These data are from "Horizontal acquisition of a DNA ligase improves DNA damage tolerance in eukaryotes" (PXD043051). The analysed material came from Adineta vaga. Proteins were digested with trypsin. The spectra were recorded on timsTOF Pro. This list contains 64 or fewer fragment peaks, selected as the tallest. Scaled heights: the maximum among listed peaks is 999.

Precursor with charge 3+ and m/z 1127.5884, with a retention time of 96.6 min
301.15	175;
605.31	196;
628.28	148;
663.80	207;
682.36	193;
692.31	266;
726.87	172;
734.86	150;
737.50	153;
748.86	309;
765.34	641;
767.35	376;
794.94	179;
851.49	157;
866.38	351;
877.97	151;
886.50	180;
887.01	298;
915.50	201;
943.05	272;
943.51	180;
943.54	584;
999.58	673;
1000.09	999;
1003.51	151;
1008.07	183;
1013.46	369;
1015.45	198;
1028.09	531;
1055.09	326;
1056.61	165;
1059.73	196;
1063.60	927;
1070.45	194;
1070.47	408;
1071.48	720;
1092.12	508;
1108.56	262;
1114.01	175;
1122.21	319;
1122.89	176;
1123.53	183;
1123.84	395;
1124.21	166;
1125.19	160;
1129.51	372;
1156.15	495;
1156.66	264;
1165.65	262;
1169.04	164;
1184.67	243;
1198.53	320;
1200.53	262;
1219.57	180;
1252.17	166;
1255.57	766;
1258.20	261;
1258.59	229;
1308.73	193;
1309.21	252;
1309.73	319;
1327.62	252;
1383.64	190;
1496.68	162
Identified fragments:
605.31,y5
765.34,y6 +C[+57.0215]
866.38,y7 +T
1013.46,y8 +F
1070.47,y9 +G
1198.53,y11 +AG
1255.57,y12 +G
628.28,y12 2+
663.80,y13 2+ +A
692.31,y14 2+ +G
1496.68,y15 +I
748.86,y15 2+
886.50,b16 2+
943.05,b17 2+ +I
999.58,b18 2+ +I
1028.09,b19 2+ +G
1063.60,b20 2+ +A
1092.12,b21 2+ +G
1156.15,b23 2+ +AG
1184.67,b24 2+ +G
1258.20,b25 2+ +F
1308.73,b26 2+ +T
877.97,b16-NH3 2+
1055.09,b20-NH3 2+
943.54,b17 2+ M+1
1000.09,b18 2+ M+1
Possible sequences:
1. IKIPENLEIEPEPVVAIIGAGAGGFTC[+57.0215]ADMLR [90%]
Calculated monoisotopic mass: 3379.7520 Da
Error: -2.5 ppm
Explained intensity: 54%
Cleavages seen: 11 of 31
Precursor neutral mass: 3379.743 Da
Order not shown by the fragments: I1-A16, A22-G23, A28-R32